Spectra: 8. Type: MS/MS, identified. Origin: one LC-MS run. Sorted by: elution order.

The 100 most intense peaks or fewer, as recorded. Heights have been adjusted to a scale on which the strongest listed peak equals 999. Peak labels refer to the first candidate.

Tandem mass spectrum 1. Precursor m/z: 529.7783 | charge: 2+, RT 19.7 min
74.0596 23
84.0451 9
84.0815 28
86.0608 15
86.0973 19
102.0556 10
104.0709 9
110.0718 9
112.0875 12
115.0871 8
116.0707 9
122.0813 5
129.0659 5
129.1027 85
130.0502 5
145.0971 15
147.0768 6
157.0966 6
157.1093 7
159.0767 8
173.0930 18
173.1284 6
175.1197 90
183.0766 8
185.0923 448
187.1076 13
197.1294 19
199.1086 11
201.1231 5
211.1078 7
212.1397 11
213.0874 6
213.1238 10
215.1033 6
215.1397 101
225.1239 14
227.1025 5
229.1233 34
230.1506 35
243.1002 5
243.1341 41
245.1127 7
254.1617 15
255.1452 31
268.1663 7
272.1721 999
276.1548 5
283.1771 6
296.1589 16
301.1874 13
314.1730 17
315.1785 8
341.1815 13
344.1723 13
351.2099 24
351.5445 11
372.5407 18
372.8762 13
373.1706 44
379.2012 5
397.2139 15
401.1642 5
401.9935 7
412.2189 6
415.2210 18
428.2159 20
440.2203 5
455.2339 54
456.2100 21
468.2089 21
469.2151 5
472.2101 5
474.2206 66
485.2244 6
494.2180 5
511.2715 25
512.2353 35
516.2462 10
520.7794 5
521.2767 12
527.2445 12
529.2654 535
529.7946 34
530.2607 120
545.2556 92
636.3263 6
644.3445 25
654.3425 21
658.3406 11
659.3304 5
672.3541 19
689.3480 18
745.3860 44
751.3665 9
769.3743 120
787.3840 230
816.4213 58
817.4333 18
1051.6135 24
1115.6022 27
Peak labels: 175.1197 y1; 272.1721 y2; 516.2462 y4; 644.3445 y5; 745.3860 y6; 816.4213 y7; 243.1341 b2; 314.1730 b3; 415.2210 b4; 672.3541 b6; 787.3840 b7; 157.1093 y1-H2O; 254.1617 y2-H2O; 255.1452 y2-NH3; 225.1239 b2-H2O; 296.1589 b3-H2O; 397.2139 b4-H2O; 654.3425 b6-H2O; 769.3743 b7-H2O; 102.0556 a1; 215.1397 a2; 520.7794 precursor-H2O 2+; 145.0971 AT-CO internal; 173.0930 AT internal; 185.0923 DP-CO internal; 212.1397 TK-H2O internal; 213.0874 DP internal; 230.1506 TK internal; 283.1771 ATK-H2O internal; 301.1874 ATK internal; 373.1706 KED internal; 474.2206 TKED internal; 74.0596 imm(T); 84.0451 imm(E-H2O); 84.0815 imm(K-NH3); 86.0973 imm(L/I); 112.0875 imm(R-NH3); 315.1785 b3 iso1
Possible sequences:
- EIATKEDPR (very strong)
Chemical formula: C44H75N13O17; Explained intensity: 63%; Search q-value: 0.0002; Protein match: Cytoplasmic dynein 1 heavy chain 1 (DYNC1H1, Q14204); Neutral mass: 1057.542 Da

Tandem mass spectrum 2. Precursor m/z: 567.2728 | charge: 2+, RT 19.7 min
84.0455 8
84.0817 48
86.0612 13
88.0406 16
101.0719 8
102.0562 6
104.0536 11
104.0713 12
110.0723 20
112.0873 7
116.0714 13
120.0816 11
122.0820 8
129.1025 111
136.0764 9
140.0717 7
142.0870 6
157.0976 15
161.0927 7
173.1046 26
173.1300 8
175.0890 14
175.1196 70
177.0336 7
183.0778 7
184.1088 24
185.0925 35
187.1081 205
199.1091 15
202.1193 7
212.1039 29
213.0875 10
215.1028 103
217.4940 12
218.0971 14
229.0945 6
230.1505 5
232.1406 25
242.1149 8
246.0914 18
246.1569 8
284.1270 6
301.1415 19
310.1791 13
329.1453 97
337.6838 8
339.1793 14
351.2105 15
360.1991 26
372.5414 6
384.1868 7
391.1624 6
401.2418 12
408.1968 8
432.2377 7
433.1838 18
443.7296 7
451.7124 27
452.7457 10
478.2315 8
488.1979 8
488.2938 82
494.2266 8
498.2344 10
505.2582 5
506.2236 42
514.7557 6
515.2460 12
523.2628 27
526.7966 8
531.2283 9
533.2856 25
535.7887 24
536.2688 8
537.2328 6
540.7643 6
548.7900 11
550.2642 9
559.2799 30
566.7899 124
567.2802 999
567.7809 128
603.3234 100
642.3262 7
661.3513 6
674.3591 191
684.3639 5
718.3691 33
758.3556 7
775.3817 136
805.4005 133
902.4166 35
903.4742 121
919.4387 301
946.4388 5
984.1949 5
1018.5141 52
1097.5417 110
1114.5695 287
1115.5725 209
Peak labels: 175.1196 y1; 232.1406 y2; 360.1991 y3; 488.2938 y4; 603.3234 y5; 674.3591 y6; 337.6838 y6 2+; 805.4005 y7; 919.4387 y8; 1018.5141 y9; 215.1028 b2; 329.1453 b3; 531.2283 b5; 902.4166 b8; 451.7124 b8 2+; 88.0406 a1; 187.1081 a2; 218.0971 NM-CO internal; 246.0914 NM internal; 84.0455 imm(Q-NH3); 84.0817 imm(K-NH3); 101.0719 imm(Q); 104.0536 imm(M); 112.0873 imm(R-NH3)
Possible sequences:
- DVNMADKQGR (very strong)
Chemical formula: C44H76N16O17S; Explained intensity: 34%; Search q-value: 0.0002; Protein match: Protein TANC2 (TANC2, Q9HCD6); Neutral mass: 1132.531 Da
Probable second peptide in the scan: QTKGGQTWAR, charge 2, m/z 566.80; its peaks: 246.1569 y2; 432.2377 y3; 533.2856 y4; 718.3691 y6; 775.3817 y7

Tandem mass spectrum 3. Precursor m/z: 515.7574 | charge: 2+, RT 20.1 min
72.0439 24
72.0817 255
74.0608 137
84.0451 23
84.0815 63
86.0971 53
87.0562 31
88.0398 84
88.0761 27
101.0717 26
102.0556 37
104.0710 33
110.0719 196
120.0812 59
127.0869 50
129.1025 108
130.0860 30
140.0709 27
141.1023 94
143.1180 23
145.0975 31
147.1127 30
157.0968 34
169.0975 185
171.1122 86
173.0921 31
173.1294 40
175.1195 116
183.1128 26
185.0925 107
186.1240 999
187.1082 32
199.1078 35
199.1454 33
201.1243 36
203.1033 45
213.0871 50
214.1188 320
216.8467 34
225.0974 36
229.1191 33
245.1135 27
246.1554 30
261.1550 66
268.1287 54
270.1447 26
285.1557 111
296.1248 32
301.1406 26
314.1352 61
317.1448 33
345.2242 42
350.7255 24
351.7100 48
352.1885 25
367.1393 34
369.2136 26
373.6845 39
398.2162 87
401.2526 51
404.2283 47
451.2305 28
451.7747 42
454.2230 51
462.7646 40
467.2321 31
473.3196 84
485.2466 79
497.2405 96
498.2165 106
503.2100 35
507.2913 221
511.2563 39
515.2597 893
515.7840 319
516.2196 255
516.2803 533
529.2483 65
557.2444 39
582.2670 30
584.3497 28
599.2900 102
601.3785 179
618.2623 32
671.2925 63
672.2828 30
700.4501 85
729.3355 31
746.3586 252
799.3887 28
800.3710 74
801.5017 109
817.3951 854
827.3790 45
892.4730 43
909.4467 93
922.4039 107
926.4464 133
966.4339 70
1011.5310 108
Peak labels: 147.1127 y1; 261.1550 y2; 398.2162 y3; 485.2466 y4; 599.2900 y5; 746.3586 y6; 373.6845 y6 2+; 817.3951 y7; 214.1188 b2; 285.1557 b3; 129.1025 y1-H2O; 130.0860 y1-NH3; 467.2321 y4-H2O; 582.2670 y5-NH3; 729.3355 y6-NH3; 799.3887 y7-H2O; 800.3710 y7-NH3; 268.1287 b3-NH3; 87.0562 a1; 186.1240 a2; 143.1180 VA-CO internal; 171.1122 VA internal; 225.0974 SH internal; 72.0817 imm(V); 84.0815 imm(K-NH3); 110.0719 imm(H); 120.0812 imm(F)
Possible sequences:
- NVAFNSHNK (very strong)
Chemical formula: C44H67N15O14; Explained intensity: 41%; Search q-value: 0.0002; Protein match: Transmembrane anterior posterior transformation protein 1 homolog (TAPT1, Q6NXT6); Neutral mass: 1029.500 Da

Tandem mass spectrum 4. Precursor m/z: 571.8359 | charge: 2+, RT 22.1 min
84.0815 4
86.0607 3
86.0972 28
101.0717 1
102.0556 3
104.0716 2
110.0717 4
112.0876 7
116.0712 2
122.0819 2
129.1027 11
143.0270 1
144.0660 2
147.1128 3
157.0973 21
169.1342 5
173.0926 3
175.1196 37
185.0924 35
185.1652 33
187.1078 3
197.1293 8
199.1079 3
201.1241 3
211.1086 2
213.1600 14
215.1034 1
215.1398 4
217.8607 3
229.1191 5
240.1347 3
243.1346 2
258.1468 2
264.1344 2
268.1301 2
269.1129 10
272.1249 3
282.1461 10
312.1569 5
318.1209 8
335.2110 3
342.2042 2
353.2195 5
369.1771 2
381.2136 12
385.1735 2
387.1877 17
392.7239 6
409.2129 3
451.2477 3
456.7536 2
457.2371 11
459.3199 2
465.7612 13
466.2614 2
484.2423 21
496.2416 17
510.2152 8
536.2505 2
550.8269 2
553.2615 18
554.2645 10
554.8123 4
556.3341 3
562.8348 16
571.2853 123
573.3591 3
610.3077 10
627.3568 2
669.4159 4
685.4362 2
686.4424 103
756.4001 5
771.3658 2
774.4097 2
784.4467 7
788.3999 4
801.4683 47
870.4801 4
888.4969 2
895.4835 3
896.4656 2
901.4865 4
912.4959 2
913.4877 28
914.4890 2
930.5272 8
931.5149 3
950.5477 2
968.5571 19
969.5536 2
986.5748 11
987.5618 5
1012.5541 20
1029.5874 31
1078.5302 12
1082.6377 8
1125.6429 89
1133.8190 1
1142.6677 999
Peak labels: 175.1196 y1; 459.3199 y3; 686.4424 y5; 801.4683 y6; 930.5272 y7; 465.7612 y7 2+; 1029.5874 y8; 213.1600 b2; 342.2042 b3; 457.2371 b4; 968.5571 b8; 556.3341 y4-NH3; 669.4159 y5-NH3; 335.2110 y5-NH3 2+; 784.4467 y6-NH3; 392.7239 y6-NH3 2+; 912.4959 y7-H2O; 913.4877 y7-NH3; 456.7536 y7-H2O 2+; 1012.5541 y8-NH3; 950.5477 b8-H2O; 185.1652 a2; 562.8348 precursor-H2O 2+; 1142.6677 precursor; 84.0815 imm(K-NH3); 86.0972 imm(L/I); 102.0556 imm(E); 112.0876 imm(R-NH3); 466.2614 y7 2+ iso1; 914.4890 y7-NH3 iso1; 969.5536 b8 iso1
Possible sequences:
- IVEDINKRR (very strong)
Chemical formula: C48H87N17O15; Explained intensity: 71%; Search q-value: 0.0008; Neutral mass: 1141.657 Da

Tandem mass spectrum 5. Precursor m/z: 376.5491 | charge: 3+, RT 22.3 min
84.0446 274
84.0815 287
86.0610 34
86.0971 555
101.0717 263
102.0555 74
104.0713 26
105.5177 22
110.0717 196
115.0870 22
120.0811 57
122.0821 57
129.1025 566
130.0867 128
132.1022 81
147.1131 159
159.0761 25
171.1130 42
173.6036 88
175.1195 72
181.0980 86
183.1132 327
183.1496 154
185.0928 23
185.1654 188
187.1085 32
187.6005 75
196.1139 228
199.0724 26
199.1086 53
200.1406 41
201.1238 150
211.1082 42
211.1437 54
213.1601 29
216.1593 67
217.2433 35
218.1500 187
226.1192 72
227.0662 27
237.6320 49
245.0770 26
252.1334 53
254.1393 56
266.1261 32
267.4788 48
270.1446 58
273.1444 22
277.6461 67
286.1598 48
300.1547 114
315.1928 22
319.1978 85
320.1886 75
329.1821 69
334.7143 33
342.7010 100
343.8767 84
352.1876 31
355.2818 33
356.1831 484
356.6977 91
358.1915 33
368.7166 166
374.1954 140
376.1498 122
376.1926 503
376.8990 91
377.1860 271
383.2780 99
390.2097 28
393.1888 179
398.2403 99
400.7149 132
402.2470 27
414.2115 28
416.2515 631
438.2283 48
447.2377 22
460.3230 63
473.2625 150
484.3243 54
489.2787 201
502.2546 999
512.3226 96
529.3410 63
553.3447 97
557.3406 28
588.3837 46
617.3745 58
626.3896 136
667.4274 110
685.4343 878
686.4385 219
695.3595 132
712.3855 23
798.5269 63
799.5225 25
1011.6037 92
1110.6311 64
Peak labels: 147.1131 y1; 218.1500 y2; 319.1978 y3; 416.2515 y4; 529.3410 y5; 626.3896 y6; 374.1954 b3; 187.6005 b3 2+; 502.2546 b4; 300.1547 b5 2+; 712.3855 b6; 356.6977 b6 2+; 129.1025 y1-H2O; 130.0867 y1-NH3; 200.1406 y2-H2O; 201.1238 y2-NH3; 398.2403 y4-H2O; 368.7166 y7-H2O 2+; 356.1831 b3-H2O; 695.3595 b6-NH3; 447.2377 b8-NH3 2+; 252.1334 PTA-H2O internal; 270.1446 PTA internal; 84.0446 imm(Q-NH3); 84.0815 imm(K-NH3); 86.0971 imm(L/I); 101.0717 imm(Q); 110.0717 imm(H)
Possible sequences:
- HVHQPLPTAK (very strong)
Chemical formula: C51H82N16O13; Explained intensity: 48%; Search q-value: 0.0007; Protein match: Zinc fingers and homeoboxes protein 3 (ZHX3, Q9H4I2); Neutral mass: 1126.625 Da

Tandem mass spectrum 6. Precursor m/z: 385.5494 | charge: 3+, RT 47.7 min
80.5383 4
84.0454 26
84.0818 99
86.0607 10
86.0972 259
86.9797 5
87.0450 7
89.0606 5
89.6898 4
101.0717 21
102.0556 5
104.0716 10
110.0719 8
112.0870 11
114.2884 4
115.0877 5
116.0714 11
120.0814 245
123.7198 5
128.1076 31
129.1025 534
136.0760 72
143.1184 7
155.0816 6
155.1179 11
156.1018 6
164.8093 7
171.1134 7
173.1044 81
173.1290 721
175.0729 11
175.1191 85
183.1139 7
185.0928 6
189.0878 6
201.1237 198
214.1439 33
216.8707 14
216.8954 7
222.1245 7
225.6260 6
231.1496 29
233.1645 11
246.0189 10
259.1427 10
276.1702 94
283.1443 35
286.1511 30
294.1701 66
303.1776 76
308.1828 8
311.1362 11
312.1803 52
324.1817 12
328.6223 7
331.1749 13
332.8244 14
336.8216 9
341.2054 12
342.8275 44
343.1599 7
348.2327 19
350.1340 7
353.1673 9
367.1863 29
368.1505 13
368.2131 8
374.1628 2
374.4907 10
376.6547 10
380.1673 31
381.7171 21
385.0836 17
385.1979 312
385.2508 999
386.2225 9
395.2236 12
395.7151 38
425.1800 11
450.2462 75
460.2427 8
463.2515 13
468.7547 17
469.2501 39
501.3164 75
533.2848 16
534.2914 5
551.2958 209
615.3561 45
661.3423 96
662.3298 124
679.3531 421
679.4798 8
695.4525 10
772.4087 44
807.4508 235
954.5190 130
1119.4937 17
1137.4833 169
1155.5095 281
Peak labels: 175.1191 y1; 303.1776 y2; 450.2462 y3; 225.6260 y3 2+; 551.2958 y4; 679.3531 y5; 807.4508 y6; 954.5190 y7; 201.1237 b2; 286.1511 y2-NH3; 533.2848 y4-H2O; 661.3423 y5-H2O; 662.3298 y5-NH3; 331.1749 y5-H2O 2+; 395.2236 y6-H2O 2+; 395.7151 y6-NH3 2+; 468.7547 y7-H2O 2+; 469.2501 y7-NH3 2+; 183.1139 b2-H2O; 173.1290 a2; 276.1702 FK internal; 84.0454 imm(Q-NH3); 84.0818 imm(K-NH3); 86.0972 imm(L/I); 101.0717 imm(Q); 112.0870 imm(R-NH3); 120.0814 imm(F); 534.2914 y4-H2O iso1
Possible sequences:
- SLFKQTFQR (very strong)
Chemical formula: C53H83N15O14; Explained intensity: 49%; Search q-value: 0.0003; Neutral mass: 1153.626 Da

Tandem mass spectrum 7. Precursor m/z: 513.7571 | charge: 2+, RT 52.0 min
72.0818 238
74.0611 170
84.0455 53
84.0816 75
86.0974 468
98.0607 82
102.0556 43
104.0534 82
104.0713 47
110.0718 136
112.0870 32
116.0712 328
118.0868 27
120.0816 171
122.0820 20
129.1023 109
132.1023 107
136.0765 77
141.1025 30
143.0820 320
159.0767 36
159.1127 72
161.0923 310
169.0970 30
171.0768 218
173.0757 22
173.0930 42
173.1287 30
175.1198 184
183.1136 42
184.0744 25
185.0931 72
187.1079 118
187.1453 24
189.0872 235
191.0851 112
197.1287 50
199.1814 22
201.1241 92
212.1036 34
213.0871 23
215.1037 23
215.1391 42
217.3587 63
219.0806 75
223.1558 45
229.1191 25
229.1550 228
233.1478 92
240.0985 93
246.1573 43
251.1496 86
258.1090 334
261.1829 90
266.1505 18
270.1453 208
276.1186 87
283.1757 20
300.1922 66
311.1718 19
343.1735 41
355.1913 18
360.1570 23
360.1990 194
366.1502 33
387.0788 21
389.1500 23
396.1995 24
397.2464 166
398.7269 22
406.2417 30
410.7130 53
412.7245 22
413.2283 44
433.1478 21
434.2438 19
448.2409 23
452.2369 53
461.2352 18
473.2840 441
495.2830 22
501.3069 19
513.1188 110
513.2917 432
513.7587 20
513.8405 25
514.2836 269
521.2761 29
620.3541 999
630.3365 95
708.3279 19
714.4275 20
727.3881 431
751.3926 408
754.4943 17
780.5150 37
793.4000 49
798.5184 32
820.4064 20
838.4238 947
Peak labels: 175.1198 y1; 246.1573 y2; 360.1990 y3; 473.2840 y4; 620.3541 y5; 751.3926 y6; 838.4238 y7; 189.0872 b2; 276.1186 b3; 343.1735 y3-NH3; 820.4064 y7-H2O; 410.7130 y7-H2O 2+; 461.2352 y8-H2O 2+; 171.0768 b2-H2O; 258.1090 b3-H2O; 389.1500 b4-H2O; 161.0923 a2; 513.7587 precursor 2+; 191.0851 SM-CO internal; 219.0806 SM internal; 366.1502 SMF internal; 74.0611 imm(T); 86.0974 imm(L/I); 104.0534 imm(M); 112.0870 imm(R-NH3); 120.0816 imm(F)
Possible sequences:
- STSMFINAR (very strong)
Chemical formula: C43H71N13O14S; Explained intensity: 50%; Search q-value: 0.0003; Protein match: DNA repair endonuclease XPF (ERCC4, Q92889); Neutral mass: 1025.500 Da

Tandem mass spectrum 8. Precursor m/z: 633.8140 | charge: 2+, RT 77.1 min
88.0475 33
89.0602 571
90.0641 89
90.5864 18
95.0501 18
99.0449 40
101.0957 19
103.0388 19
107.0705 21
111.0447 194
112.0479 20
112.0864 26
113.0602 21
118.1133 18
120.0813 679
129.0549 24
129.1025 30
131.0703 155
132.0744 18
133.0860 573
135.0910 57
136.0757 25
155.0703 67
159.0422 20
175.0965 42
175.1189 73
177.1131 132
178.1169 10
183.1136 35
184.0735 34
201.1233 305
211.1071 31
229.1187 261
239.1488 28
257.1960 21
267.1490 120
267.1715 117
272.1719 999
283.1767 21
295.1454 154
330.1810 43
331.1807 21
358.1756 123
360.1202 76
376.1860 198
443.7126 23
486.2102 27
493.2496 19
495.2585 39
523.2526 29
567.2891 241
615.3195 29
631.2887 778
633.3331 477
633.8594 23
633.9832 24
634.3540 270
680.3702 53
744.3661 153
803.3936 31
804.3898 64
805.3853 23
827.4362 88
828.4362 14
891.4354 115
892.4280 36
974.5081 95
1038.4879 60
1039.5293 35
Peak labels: 175.1189 y1; 272.1719 y2; 631.2887 y5; 744.3661 y6; 891.4354 y7; 1038.4879 y8; 229.1187 b2; 376.1860 b3; 523.2526 b4; 567.2891 y5-CH4SO; 680.3702 y6-CH4SO; 827.4362 y7-CH4SO; 974.5081 y8-CH4SO; 211.1071 b2-H2O; 358.1756 b3-H2O; 201.1233 a2; 495.2585 a4; 267.1490 FF-CO internal; 295.1454 FF internal; 360.1202 PM[+15.9949]D internal; 112.0864 imm(R-NH3); 120.0813 imm(F); 828.4362 y7-CH4SO iso1
Possible sequences:
- EVFFIPM[+15.9949]DPR (very strong)
Chemical formula: C59H87N13O16S; Explained intensity: 56%; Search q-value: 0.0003; Protein match: Ubiquitin carboxyl-terminal hydrolase 11 (USP11, P51784); Neutral mass: 1265.613 Da

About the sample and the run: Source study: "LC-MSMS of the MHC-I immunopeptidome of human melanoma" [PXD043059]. Taxon: Homo sapiens. Sample conditions: extract: MHC class I immunoprecipitated peptides. No enzymatic digestion preceded the measurement of these peptides. Data were collected on orbitrap.